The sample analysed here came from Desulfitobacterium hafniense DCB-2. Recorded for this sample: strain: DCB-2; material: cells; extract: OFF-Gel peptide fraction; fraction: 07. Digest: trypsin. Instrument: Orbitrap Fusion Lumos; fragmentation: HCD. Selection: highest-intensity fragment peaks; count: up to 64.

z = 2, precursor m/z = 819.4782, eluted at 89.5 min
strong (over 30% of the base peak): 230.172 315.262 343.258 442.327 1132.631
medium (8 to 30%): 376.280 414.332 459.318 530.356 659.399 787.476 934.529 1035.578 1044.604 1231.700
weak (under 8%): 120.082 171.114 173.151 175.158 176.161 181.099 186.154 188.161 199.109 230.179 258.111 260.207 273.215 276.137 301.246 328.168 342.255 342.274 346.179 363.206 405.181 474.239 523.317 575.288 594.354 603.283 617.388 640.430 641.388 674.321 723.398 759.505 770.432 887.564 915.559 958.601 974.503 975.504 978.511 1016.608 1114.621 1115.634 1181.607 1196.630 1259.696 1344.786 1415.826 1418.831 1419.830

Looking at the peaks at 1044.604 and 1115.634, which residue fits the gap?
It works out to 71.030, which fits alanine (A) (residue mass 71.037).

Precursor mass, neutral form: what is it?
Mass (neutral) 1636.942 Da, computed as (m/z − 1.00728) × 2.

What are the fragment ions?
376.280  y1 +K[TMT6plex]
523.317  y2 +M[Oxidation]
594.354  y3 +A
723.398  y4 +E
1196.630  y8
343.258  b1 +[TMT6plex]-L
442.327  b2 +V
640.430  b4 +PT
915.559  b6 +FQ
1044.604  b7 +E
1115.634  b8 +A
459.318  y2-CH4SO
530.356  y3-CH4SO
659.399  y4-CH4SO
934.529  y6-CH4SO
1035.578  y7-CH4SO
1132.631  y8-CH4SO
1231.700  y9-CH4SO
315.262  a1
414.332  a2
887.564  a6
1016.608  a7
787.476  p-CH4SO^2
171.114  int. PT-CO
181.099  int. PT-H2O
199.109  int. PT
258.111  int. QE
276.137  int. FQ
328.168  int. PTF-H2O
346.179  int. PTF
405.181  int. FQE
474.239  int. PTFQ
603.283  int. PTFQE
674.321  int. PTFQEA
120.082  F immonium
230.172  tag ion

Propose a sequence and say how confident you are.
- [TMT6plex]-LVPTFQEAM[Oxidation]K[TMT6plex]: high

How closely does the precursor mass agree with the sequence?
The calculated m/z equals 819.4705; accordingly, the error equals +9.4 ppm.